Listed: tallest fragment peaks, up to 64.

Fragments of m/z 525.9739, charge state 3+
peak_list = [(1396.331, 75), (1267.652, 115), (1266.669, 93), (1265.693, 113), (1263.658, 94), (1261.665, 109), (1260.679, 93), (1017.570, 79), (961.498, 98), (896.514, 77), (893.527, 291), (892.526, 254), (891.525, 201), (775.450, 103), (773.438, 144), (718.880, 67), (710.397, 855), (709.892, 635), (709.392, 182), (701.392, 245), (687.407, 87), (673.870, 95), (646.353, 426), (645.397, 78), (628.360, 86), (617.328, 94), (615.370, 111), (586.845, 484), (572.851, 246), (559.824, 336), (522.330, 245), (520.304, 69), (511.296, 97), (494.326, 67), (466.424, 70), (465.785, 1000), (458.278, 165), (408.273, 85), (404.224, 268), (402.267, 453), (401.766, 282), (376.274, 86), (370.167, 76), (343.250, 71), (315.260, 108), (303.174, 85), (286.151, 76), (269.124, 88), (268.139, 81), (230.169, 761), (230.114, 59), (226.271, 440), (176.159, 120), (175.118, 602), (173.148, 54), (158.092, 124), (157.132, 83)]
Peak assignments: 175.12 is y1 +R, 303.17 is y2 +Q, 404.22 is y3 +T, 646.35 is y5 +LE, 559.82 is y7++ +K[+229.1629]D, 617.33 is y8++ +D, 343.25 is b1 +[+229.1629]-L, 458.28 is b2 +D, 408.27 is b3++ +K[+229.1629], 465.79 is b4++ +D, 522.33 is b5++ +L, 586.85 is b6++ +E, 701.39 is b8++ +TQ, 158.09 is y1-NH3, 286.15 is y2-NH3, 628.36 is b7-H2O++, 315.26 is a1, 520.30 is prec-NH3+++, 230.17 is tag ion
First choice: [+229.1629]-LDK[+229.1629]DLETQR - 99%
Modified residues: a TMT 6/10/11-plex tag on the N-terminus and a TMT 6/10/11-plex tag on K3; Formula: C62[13C]8H120N16[15N]2O22; Monoisotopic mass: 1574.9034 Da; Bonds covered: 8 of 8; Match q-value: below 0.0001; Precursor neutral mass: 1574.900 Da

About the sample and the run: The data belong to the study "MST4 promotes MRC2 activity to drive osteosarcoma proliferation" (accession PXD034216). The sample derives from Homo sapiens. Experimental condition: strain: SaOS-2; material: osteosarcoma cells; tmt mix: MST4 overexpression and empty vector control, three replicates each. Protease: trypsin. Acquisition details: instrument Orbitrap Fusion, fragmentation HCD.